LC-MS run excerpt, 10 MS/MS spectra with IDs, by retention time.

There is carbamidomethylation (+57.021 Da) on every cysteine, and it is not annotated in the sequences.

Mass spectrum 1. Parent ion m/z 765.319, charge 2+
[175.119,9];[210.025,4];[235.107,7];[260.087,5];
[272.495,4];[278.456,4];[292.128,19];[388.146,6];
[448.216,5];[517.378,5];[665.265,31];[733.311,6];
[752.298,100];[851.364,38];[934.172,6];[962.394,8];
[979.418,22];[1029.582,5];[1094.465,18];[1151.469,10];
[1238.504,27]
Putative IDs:
#1 SGFSGDQVSGCSGER 0.99
Modifications: only the fixed ones | Chemical formula: C59H92N20O26S | Calculated monoisotopic mass: 1528.6212 Da | Intensity explained: 85% | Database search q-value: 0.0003 | Protein: Thrombospondin-4a (thbs4a, A0A1S3PF42)
Labelled peaks: 175.12 -> y(1), 448.22 -> y(4), 665.27 -> y(6), 752.30 -> y(7), 851.36 -> y(8), 979.42 -> y(9), 1151.47 -> y(11), 1238.50 -> y(12), 292.13 -> b(3), 962.39 -> y(9)-NH3, 235.11 -> int. FS, 260.09 -> int. SGD, 388.15 -> int. SGDQ

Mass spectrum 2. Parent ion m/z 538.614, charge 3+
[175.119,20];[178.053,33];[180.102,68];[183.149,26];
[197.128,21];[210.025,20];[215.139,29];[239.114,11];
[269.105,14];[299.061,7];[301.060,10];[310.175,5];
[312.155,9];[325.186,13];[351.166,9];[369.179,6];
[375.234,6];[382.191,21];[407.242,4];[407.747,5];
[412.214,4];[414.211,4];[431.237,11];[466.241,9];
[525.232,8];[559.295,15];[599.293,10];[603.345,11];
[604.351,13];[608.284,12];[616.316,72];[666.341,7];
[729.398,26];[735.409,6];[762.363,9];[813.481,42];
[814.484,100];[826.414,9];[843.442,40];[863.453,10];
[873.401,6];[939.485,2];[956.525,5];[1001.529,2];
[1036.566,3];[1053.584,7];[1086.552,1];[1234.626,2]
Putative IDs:
#1 EISGSSPINLGQQQR 0.99
Modifications: none | Chemical formula: C66H112N22O25 | Calculated monoisotopic mass: 1612.8169 Da | Intensity explained: 35% | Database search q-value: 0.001 | Protein: Sex hormone-binding globulin (shbg, A0A1S3N6W1)
Labelled peaks: 175.12 -> y(1), 431.24 -> y(3), 559.30 -> y(4), 616.32 -> y(5), 729.40 -> y(6), 843.44 -> y(7), 956.53 -> y(8), 1053.58 -> y(9), 414.21 -> y(3)-NH3, 599.29 -> y(5)-NH3, 826.41 -> y(7)-NH3, 312.16 -> b(3)-H2O, 369.18 -> b(4)-H2O, 215.14 -> a(2), 325.19 -> int. PIN

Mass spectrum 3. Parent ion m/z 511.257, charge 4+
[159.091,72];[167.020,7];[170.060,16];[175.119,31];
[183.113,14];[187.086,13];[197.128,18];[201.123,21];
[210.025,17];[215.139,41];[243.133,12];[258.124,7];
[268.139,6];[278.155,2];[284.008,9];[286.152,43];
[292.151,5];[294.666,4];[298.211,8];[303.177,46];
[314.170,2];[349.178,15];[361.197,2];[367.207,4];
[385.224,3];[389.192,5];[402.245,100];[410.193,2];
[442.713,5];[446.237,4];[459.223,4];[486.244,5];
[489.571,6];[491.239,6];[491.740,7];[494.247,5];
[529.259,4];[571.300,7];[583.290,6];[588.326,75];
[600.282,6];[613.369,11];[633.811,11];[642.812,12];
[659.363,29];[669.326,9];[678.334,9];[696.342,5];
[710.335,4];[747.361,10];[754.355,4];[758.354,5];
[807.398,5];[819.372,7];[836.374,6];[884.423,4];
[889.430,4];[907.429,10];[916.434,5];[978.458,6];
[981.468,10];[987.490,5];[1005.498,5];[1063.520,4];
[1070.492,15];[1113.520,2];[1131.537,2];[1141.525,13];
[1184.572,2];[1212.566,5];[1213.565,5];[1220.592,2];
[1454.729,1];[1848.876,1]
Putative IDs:
#1 ELAYRKEDGSYAAWVQR 0.99
Modifications: none | Chemical formula: C91H136N26O28 | Calculated monoisotopic mass: 2041.0017 Da | Intensity explained: 55% | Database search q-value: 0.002
Labelled peaks: 175.12 -> y(1), 303.18 -> y(2), 402.25 -> y(3), 588.33 -> y(4), 294.67 -> y(4)++, 659.36 -> y(5), 243.13 -> b(2), 314.17 -> b(3), 1005.50 -> b(8), 286.15 -> y(2)-NH3, 571.30 -> y(4)-NH3, 696.34 -> y(12)-H2O++, 459.22 -> b(4)-H2O, 987.49 -> b(8)-H2O, 494.25 -> b(8)-H2O++, 1131.54 -> b(10)-H2O, 215.14 -> a(2), 258.12 -> int. AW, 159.09 -> imm W

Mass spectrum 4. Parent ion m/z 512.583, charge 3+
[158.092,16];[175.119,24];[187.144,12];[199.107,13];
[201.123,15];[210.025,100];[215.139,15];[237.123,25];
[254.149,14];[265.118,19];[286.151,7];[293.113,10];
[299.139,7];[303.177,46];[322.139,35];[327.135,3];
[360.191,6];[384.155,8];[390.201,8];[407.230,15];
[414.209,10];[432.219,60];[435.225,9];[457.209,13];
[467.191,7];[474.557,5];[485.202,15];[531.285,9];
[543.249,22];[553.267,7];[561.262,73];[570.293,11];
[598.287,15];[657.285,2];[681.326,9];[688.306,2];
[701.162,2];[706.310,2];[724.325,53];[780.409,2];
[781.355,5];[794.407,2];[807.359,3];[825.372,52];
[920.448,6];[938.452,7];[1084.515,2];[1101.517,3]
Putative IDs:
#1 ITGYYITYEEAGR 0.99
Modifications: none | Chemical formula: C70H102N16O23 | Calculated monoisotopic mass: 1534.7304 Da | Intensity explained: 74% | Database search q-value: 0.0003
Labelled peaks: 175.12 -> y(1), 303.18 -> y(3), 432.22 -> y(4), 561.26 -> y(5), 724.33 -> y(6), 825.37 -> y(7), 938.45 -> y(8), 1101.52 -> y(9), 215.14 -> b(2), 435.23 -> b(4), 598.29 -> b(5), 158.09 -> y(1)-NH3, 286.15 -> y(3)-NH3, 414.21 -> y(4)-H2O, 543.25 -> y(5)-H2O, 706.31 -> y(6)-H2O, 807.36 -> y(7)-H2O, 920.45 -> y(8)-H2O, 254.15 -> b(3)-H2O, 794.41 -> b(7)-H2O, 187.14 -> a(2), 407.23 -> a(4), 570.29 -> a(5), 237.12 -> int. TY-CO, 265.12 -> int. TY, 293.11 -> int. YE, 299.14 -> int. YY-CO, 322.14 -> int. TGY, 327.14 -> int. YY, 384.16 -> int. GYY, 485.20 -> int. TGYY

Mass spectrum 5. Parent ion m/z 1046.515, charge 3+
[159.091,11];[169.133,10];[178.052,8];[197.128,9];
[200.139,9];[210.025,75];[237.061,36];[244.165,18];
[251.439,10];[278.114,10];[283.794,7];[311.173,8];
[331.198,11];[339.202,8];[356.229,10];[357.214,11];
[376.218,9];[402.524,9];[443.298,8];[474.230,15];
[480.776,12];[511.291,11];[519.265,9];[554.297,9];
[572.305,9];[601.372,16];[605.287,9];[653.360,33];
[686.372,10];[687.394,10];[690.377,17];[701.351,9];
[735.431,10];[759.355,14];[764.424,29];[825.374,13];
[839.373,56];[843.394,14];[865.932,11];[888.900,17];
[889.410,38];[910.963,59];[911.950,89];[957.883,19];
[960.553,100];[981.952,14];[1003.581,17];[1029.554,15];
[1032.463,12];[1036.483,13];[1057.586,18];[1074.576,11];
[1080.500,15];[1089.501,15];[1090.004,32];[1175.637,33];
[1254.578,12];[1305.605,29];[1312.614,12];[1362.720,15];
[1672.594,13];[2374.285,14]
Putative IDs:
#1 KAESLTASDREEEACVWTNPVYNIQVK 0.90
Modifications: only the fixed ones | Chemical formula: C135H213N37O47S | Calculated monoisotopic mass: 3136.5135 Da | Intensity explained: 49% | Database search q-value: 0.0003 | Protein: Complement C3 (LOC106569365, A0A1S3LZ12)
Labelled peaks: 244.17 -> y(4)++, 601.37 -> y(5), 764.42 -> y(6), 960.55 -> y(8), 480.78 -> y(8)++, 1074.58 -> y(9), 1175.64 -> y(10), 910.96 -> y(15)++, 1254.58 -> y(21)++, 200.14 -> b(2), 759.36 -> b(14)++, 839.37 -> b(15)++, 888.90 -> b(16)++, 981.95 -> b(17)++, 1032.46 -> b(18)++, 1089.50 -> b(19)++, 356.23 -> y(3)-H2O, 357.21 -> y(3)-NH3, 1057.59 -> y(9)-NH3, 311.17 -> b(3)-H2O, 511.29 -> b(5)-H2O, 1080.50 -> b(19)-H2O++, 169.13 -> int. PV-CO, 197.13 -> int. PV, 278.11 -> int. YN, 474.23 -> int. NPVY, 159.09 -> imm W, 1090.00 -> b(19)++ isotope

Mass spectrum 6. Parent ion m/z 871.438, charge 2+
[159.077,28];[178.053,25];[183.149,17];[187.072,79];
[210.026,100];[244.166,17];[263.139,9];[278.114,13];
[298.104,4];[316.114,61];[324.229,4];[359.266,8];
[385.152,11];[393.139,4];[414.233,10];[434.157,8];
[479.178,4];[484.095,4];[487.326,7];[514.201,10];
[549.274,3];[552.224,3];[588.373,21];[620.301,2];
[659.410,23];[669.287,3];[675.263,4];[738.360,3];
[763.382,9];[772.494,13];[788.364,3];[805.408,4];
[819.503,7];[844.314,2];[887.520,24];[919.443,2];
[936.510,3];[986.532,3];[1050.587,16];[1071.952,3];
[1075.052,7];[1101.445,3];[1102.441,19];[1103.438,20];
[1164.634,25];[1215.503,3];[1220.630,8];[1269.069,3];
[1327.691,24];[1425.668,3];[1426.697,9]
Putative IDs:
#1 GEEVYNYDIATQLVK 0.99
Modifications: none | Chemical formula: C78H120N18O27 | Calculated monoisotopic mass: 1740.8570 Da | Intensity explained: 54% | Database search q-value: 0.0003 | Protein: Hemopexin (hpxb, A0A1S3MVQ2)
Labelled peaks: 359.27 -> y(3), 487.33 -> y(4), 588.37 -> y(5), 659.41 -> y(6), 772.49 -> y(7), 887.52 -> y(8), 1050.59 -> y(9), 1164.63 -> y(10), 1327.69 -> y(11), 187.07 -> b(2), 316.11 -> b(3), 298.10 -> b(3)-H2O, 675.26 -> b(6)-NH3, 159.08 -> a(2), 263.14 -> int. VY, 278.11 -> int. YN, 393.14 -> int. NYD, 414.23 -> int. IATQ

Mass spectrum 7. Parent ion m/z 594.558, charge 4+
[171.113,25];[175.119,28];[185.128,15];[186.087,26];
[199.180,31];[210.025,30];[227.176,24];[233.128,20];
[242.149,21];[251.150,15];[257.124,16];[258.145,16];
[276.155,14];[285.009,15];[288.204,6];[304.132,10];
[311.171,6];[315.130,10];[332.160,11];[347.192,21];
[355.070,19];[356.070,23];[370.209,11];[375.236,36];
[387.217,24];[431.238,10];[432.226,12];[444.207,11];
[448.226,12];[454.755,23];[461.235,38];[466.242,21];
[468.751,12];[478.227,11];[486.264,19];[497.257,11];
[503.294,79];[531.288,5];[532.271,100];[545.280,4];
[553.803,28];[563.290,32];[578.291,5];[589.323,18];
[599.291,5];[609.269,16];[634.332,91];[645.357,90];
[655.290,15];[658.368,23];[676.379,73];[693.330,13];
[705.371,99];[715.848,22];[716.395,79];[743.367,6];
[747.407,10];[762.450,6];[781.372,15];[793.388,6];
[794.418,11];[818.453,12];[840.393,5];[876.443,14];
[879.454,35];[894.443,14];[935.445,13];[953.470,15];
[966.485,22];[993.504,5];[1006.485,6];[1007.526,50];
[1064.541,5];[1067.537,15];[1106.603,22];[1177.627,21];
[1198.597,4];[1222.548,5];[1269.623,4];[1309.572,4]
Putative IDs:
#1 LPHLTNPYAVAMTSYALANAEK 0.98
Modifications: none | Chemical formula: C107H167N27O32S | Calculated monoisotopic mass: 2374.1991 Da | Intensity explained: 59% | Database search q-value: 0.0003
Labelled peaks: 276.16 -> y(2), 347.19 -> y(3), 461.24 -> y(4), 532.27 -> y(5), 645.36 -> y(6), 716.40 -> y(7), 879.45 -> y(8), 966.49 -> y(9), 1067.54 -> y(10), 1198.60 -> y(11), 1269.62 -> y(12), 676.38 -> b(6), 387.22 -> b(7)++, 468.75 -> b(8)++, 1007.53 -> b(9), 1106.60 -> b(10), 553.80 -> b(10)++, 1177.63 -> b(11), 589.32 -> b(11)++, 705.37 -> b(13)++, 258.15 -> y(2)-H2O, 444.21 -> y(4)-NH3, 793.39 -> y(15)-NH3++, 658.37 -> b(6)-H2O, 545.28 -> b(10)-NH3++, 1006.49 -> b(19)-NH3++, 171.11 -> int. AV, 185.13 -> int. AL, 186.09 -> int. AN, 242.15 -> int. AVA, 251.15 -> int. HL, 257.12 -> int. ANA, 304.13 -> int. AMT, 315.13 -> int. NAE, 332.16 -> int. PYA, 370.21 -> int. ALAN, 466.24 -> int. HLTN, 563.29 -> int. PHLTN
Likely also present: GTKYQDFLGKEYMIAMQSLR, charge 4, m/z 595.55; its peaks: 175.12 -> y(1), 288.20 -> y(2), 375.24 -> y(3), 503.29 -> y(4), 578.29 -> b(5), 634.33 -> y(5), 818.45 -> y(7), 840.39 -> b(7), 953.47 -> b(8)

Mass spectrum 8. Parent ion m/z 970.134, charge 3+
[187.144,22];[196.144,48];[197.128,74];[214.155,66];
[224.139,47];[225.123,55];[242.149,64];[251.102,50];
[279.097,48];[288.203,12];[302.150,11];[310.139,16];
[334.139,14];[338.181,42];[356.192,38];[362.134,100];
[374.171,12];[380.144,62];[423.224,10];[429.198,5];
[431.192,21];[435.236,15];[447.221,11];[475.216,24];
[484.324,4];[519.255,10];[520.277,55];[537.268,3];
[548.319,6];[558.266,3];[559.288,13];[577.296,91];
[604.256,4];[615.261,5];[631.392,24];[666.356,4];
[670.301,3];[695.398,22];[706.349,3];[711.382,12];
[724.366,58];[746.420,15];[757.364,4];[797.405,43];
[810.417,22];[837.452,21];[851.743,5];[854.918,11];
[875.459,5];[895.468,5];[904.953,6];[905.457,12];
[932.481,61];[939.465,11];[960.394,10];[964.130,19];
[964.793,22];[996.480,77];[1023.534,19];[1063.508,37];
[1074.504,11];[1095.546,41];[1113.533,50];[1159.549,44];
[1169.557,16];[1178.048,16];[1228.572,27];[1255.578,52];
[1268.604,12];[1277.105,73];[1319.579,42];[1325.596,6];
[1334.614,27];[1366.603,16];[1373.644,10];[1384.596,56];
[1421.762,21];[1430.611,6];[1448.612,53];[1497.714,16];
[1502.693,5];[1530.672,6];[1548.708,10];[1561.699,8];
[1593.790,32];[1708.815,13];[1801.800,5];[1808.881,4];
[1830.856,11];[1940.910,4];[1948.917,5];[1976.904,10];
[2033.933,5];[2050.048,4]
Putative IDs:
#1 QLNPTETGEMVDGDRLEWLFGPFEK 0.99
Modifications: none | Chemical formula: C130H194N32O42S | Calculated monoisotopic mass: 2907.3749 Da | Intensity explained: 43% | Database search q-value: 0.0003 | Protein: Plasma protease C1 inhibitor (LOC106602690, A0A1S3RGH0)
Labelled peaks: 423.22 -> y(3), 520.28 -> y(4), 577.30 -> y(5), 724.37 -> y(6), 837.45 -> y(7), 1023.53 -> y(8), 1421.76 -> y(11), 711.38 -> y(11)++, 1593.79 -> y(13), 797.41 -> y(13)++, 1708.82 -> y(14), 854.92 -> y(14)++, 1113.53 -> y(19)++, 1178.05 -> y(20)++, 1228.57 -> y(21)++, 1277.11 -> y(22)++, 242.15 -> b(2), 356.19 -> b(3), 559.29 -> y(5)-H2O, 706.35 -> y(6)-H2O, 1268.60 -> y(22)-NH3++, 1325.60 -> y(23)-NH3++, 224.14 -> b(2)-H2O, 225.12 -> b(2)-NH3, 338.18 -> b(3)-H2O, 435.24 -> b(4)-H2O, 537.27 -> b(5)-NH3, 214.16 -> a(2), 964.13 -> precursor-H2O+++, 302.15 -> int. FGP, 374.17 -> int. PFE, 429.20 -> int. PTET, 431.19 -> int. GPFE, 615.26 -> int. PTETGE

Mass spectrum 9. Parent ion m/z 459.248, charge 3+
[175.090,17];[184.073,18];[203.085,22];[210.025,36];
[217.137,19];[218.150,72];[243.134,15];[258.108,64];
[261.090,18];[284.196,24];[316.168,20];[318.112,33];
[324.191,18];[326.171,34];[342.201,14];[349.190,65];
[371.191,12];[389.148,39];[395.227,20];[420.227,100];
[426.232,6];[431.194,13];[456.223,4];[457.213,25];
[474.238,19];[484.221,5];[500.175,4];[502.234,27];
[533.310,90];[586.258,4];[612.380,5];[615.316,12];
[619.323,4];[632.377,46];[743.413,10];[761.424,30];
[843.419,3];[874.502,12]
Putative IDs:
#1 AGEMLLEVLAMAK 0.99
Modifications: none | Chemical formula: C60H106N14O18S2 | Calculated monoisotopic mass: 1374.7251 Da | Intensity explained: 80% | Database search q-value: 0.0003 | Protein: Venom factor isoform X1 (LOC106592053, A0ABM3DZ83)
Labelled peaks: 218.15 -> y(2), 349.19 -> y(3), 420.23 -> y(4), 533.31 -> y(5), 632.38 -> y(6), 761.42 -> y(7), 874.50 -> y(8), 258.11 -> b(3), 389.15 -> b(4), 502.23 -> b(5), 615.32 -> b(6), 843.42 -> b(8), 743.41 -> y(7)-H2O, 484.22 -> b(5)-H2O, 474.24 -> a(5), 175.09 -> int. AM-CO, 203.09 -> int. AM, 243.13 -> int. LE, 261.09 -> int. EM, 284.20 -> int. VLA, 316.17 -> int. LAM, 318.11 -> int. GEM, 324.19 -> int. LEV-H2O, 342.20 -> int. LEV, 431.19 -> int. GEML

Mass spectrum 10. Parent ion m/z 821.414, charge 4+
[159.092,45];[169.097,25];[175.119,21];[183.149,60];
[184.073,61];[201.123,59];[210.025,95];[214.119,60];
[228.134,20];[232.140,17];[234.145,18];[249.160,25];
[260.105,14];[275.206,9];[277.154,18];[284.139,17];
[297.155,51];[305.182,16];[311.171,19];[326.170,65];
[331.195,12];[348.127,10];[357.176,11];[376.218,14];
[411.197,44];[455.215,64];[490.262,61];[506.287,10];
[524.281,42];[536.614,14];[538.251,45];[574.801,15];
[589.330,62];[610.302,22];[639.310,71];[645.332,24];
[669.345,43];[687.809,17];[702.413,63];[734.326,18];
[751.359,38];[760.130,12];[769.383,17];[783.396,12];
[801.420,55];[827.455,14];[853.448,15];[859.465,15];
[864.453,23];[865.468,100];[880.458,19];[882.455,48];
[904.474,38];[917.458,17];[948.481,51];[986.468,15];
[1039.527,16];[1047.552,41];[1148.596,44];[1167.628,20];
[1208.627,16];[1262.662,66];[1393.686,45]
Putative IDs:
#1 VNPIDETLPAQNIDIQQMGGPWYLVNAASK 0.90
Modifications: none | Chemical formula: C146H228N38O46S | Calculated monoisotopic mass: 3281.6391 Da | Intensity explained: 53% | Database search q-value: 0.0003 | Protein: Complement component C8 gamma chain (CO8G, B9EM38)
Labelled peaks: 234.15 -> y(2), 305.18 -> y(3), 376.22 -> y(4), 490.26 -> y(5), 589.33 -> y(6), 702.41 -> y(7), 865.47 -> y(8), 1148.60 -> y(10), 574.80 -> y(10)++, 1262.66 -> y(12), 1393.69 -> y(13), 214.12 -> b(2), 311.17 -> b(3), 882.46 -> b(8), 751.36 -> b(7)-H2O, 864.45 -> b(8)-H2O, 297.16 -> int. PAQ, 326.17 -> int. PID, 357.18 -> int. DIQ, 411.20 -> int. PAQN, 455.22 -> int. PIDE, 524.28 -> int. PAQNI, 639.31 -> int. PAQNID, 669.35 -> int. PIDETL, 159.09 -> imm W

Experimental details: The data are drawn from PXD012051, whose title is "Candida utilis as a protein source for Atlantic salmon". The material is from Salmo salar. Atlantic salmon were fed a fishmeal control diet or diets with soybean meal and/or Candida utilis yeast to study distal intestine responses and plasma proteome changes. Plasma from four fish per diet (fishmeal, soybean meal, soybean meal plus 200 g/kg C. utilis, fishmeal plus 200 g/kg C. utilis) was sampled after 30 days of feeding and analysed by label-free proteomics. Plasma diluted to 40 µg protein, in-solution trypsin digestion, ZipTip C18 cleanup; nanoLC on 50 cm Acclaim PepMap C18 coupled to Q Exactive, DDA top-10 HCD, label-free MS1 quantification with MaxQuant. Recorded for this sample: material: blood plasma. The sample was digested using trypsin. Mass spectrometer used: Q Exactive.